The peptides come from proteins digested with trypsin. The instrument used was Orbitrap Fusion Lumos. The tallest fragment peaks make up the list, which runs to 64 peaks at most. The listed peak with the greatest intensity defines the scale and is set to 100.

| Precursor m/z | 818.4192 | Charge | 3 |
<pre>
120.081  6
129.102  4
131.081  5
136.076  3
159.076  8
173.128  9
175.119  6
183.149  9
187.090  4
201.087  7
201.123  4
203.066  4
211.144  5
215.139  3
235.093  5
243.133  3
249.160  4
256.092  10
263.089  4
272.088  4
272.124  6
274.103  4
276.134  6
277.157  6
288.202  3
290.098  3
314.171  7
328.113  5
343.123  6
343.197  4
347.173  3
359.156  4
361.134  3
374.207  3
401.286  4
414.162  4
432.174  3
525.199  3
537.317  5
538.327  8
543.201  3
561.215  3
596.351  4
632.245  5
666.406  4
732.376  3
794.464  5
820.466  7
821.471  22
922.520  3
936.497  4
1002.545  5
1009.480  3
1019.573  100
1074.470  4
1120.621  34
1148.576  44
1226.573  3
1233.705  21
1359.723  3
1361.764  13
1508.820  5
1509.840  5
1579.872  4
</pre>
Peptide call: ASDSAEAIEAFQLTPQQQHLIR - 99%
Mods: none
Elemental formula: C106H169N31O36
Intensity explained: 65%
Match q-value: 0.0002
Residues the ladder does not order: A1-S2, I8-E9, Q18-H19
Assignments: 120.081 = immonium F; 131.081 = a_2; 159.076 = b_2; 175.119 = y_1; 201.087 = internal-AE; 203.066 = internal-SD; 215.139 = internal-LT; 243.133 = internal-IE; 256.092 = b_3-H2O; 272.088 = internal-SDS-H2O; 272.124 = internal-AEA; 274.103 = b_3; 276.134 = internal-FQ; 288.202 = y_2; 290.098 = internal-SDS; 314.171 = internal-EAI; 343.123 = b_4-H2O; 343.197 = internal-QLT; 347.173 = internal-AFQ; 359.156 = internal-SAEA; 361.134 = b_4; 401.286 = y_3; 414.162 = b_5-H2O; 432.174 = b_5; 543.201 = b_6-H2O; 561.215 = b_6; 632.245 = b_7; 666.406 = y_5; 732.376 = internal-PQQQHL; 794.464 = y_6; 922.520 = y_7; 1002.545 = y_8-NH3; 1019.573 = y_8; 1074.470 = b_11-H2O; 1120.621 = y_9; 1233.705 = y_10; 1361.764 = y_11; 1508.820 = y_12; 1579.872 = y_13